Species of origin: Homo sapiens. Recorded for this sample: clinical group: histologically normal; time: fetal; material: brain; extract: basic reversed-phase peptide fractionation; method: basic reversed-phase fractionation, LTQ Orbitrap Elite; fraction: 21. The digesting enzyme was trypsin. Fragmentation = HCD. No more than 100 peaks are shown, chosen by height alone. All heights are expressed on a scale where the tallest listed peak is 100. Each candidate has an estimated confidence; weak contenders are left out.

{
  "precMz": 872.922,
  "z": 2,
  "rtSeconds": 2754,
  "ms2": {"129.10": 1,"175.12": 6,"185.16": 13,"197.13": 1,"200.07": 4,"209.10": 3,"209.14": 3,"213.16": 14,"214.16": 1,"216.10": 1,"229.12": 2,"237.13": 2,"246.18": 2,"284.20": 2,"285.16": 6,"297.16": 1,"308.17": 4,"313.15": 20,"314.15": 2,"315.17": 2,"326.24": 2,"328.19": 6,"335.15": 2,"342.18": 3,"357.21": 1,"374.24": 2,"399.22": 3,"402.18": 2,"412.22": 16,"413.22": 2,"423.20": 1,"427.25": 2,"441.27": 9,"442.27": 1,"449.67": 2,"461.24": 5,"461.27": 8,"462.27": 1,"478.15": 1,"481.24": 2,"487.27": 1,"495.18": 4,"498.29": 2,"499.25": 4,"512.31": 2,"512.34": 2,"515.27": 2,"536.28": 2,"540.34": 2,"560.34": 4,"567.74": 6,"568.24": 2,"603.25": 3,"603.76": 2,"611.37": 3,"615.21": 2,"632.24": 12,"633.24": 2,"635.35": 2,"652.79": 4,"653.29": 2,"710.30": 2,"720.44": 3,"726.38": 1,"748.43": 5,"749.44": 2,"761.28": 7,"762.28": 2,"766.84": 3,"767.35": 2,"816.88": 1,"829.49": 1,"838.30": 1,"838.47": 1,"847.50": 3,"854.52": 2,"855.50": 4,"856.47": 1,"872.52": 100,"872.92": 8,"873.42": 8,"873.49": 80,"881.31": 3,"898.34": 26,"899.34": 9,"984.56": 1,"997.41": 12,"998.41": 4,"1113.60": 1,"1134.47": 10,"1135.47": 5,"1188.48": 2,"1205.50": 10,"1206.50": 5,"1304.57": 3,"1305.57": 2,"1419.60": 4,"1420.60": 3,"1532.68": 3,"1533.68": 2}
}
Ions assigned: 175.12 y1 +R; 335.15 y2 +C(cam); 495.18 y3 +C(cam); 632.24 y4 +H; 761.28 y5 +E; 898.34 y6 +H; 997.41 y7 +V; 1134.47 y8 +H; 567.74 y8^2; 1205.50 y9 +A; 603.25 y9^2; 1304.57 y10 +V; 652.79 y10^2; 1419.60 y11 +D; 710.30 y11^2; 1532.68 y12 +L; 766.84 y12^2; 213.16 b2 +LV; 326.24 b3 +L; 441.27 b4 +D; 540.34 b5 +V; 611.37 b6 +A; 748.43 b7 +H; 847.50 b8 +V; 984.56 b9 +H; 1113.60 b10 +E; 478.15 y3-17; 615.21 y4-17; 881.31 y6-17; 1188.48 y9-17; 829.49 b8-18; 185.16 a2; 512.34 a5; 720.44 a7; 872.92 precursor^2; 209.10 internal-AH; 209.14 internal-HV-28; 229.12 internal-LD; 237.13 internal-HV; 308.17 internal-VAH; 328.19 internal-VLD; 399.22 internal-LDVA; 423.20 internal-DVAH; 427.25 internal-VLDV; 214.16 b2+i; 442.27 b4+i; 568.24 y8^2+i; 603.76 y9^2+i; 633.24 y4+i; 653.29 y10^2+i; 749.44 b7+i; 762.28 y5+i; 767.35 y12^2+i; 873.42 precursor^2+i; 899.34 y6+i; 998.41 y7+i; 1135.47 y8+i; 1206.50 y9+i; 1305.57 y10+i; 1420.60 y11+i; 1533.68 y12+i
Plausible peptides: {"LVLDVAHVHEHC(cam)C(cam)R": 0.99}
Chemical formula: C73H117N25O21S2
Monoisotopic mass: 1743.8297 Da
Explained intensity: 48%
Taxon: Homo sapiens
Observed mass: 1743.829 Da
Stretches of unproven order: L1-V2